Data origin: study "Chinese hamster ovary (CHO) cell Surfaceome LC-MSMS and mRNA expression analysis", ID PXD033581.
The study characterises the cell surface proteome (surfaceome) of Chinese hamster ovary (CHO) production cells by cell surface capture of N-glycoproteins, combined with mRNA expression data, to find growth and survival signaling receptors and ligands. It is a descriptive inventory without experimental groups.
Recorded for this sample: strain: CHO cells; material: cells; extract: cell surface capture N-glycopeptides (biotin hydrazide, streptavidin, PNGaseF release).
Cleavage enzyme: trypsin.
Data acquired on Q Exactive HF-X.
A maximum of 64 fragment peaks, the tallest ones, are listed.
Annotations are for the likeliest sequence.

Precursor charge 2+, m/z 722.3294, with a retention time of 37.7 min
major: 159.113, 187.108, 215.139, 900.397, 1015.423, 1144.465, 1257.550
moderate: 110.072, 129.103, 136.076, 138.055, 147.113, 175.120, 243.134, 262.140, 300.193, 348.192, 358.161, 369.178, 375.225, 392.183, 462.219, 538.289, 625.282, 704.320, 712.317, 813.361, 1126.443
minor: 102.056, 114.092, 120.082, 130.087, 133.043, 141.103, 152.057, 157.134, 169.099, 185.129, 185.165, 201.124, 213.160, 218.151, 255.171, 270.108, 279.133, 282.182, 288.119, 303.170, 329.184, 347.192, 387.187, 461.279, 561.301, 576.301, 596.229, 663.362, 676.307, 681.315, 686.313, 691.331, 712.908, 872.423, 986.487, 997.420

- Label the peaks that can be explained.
  y(1)+ 147.113, y(2)+ 218.151, y(3)+ 347.192, y(4)+ 462.219, y(5)+ 625.282, y(6)+ 712.317, y(7)+ 813.361, y(8)+ 900.397, y(9)+ 1015.423, y(10)+ 1144.465, y(11)+ 1257.550, b(2)+ 187.108, b(3)+ 300.193, y(1)-H2O+ 129.103, y(1)-NH3+ 130.087, y(2)-NH3+ 201.124, y(3)-H2O+ 329.184, y(9)-H2O+ 997.420, y(10)-H2O+ 1126.443, b(2)-H2O+ 169.099, b(3)-H2O+ 282.182, a(2)+ 159.113, internal VL-CO 185.165, internal VL 213.160, internal LE-CO 215.139, internal LE 243.134, internal LEN[Deamidated] 358.161, immonium E 102.056, immonium Y 136.076

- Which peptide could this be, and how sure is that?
  * SVLEN[Deamidated]STSYDEAK (confidence 99%)

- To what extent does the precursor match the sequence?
  Referenced to the computed m/z of 722.3279, the error is +2.1 ppm.

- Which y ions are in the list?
  y1, y2, y3, y4, y5, y6, y7, y8, y9, y10 and y11.

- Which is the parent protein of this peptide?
  Acid ceramidase (Asah1, A0A9J7EZ11), residues 310 to 322.